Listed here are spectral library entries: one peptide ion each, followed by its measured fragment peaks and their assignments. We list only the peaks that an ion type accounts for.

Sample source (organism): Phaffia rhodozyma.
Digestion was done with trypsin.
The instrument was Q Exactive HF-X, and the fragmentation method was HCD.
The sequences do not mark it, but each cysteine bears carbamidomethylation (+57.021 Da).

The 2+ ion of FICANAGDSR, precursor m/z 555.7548
120.08: 85 imm. F;
133.04: 23 imm. C(cam);
175.12: 32 y1;
233.16: 100 a2;
261.16: 22 b2;
262.15: 67 y2;
421.19: 14 b3;
434.20: 15 y4;
505.24: 14 y5;
619.28: 30 y6;
690.32: 51 y7;
833.32: 11 y8-NH3;
850.34: 99 y8
Certainty: 99%